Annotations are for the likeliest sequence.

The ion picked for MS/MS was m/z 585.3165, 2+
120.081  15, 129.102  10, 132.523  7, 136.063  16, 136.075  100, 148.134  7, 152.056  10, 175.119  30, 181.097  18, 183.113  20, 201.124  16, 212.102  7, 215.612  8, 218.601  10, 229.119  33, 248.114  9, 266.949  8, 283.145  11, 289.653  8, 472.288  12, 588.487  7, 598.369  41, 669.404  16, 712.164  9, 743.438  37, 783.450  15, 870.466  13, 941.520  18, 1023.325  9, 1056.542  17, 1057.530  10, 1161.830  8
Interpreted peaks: y1 = 175.119, y5 = 598.369, y6 = 669.404, y7 = 783.450, y9 = 941.520, y10 = 1056.542, b2 = 229.119, a2 = 201.124
Candidate: IDASNAPNLVR 99%
Bond coverage: 6 of 10
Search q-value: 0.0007
Source protein: Uncharacterized protein (PROFUN_04084, A0A2P6NJF1)
Location: 293-303

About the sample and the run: The study's record names Lodderomyces parapsilosis and Planoprotostelium fungivorum. Sample conditions: material: amoeba trophozoite cytoplasmic granules; medium: 2 mM phosphate buffer with Candida parapsilosis as food; extract: 2% acetic acid extract of membrane pellet, 10 kDa concentrated. Proteins were subjected to digestion with trypsin. Instrument: Q Exactive HF.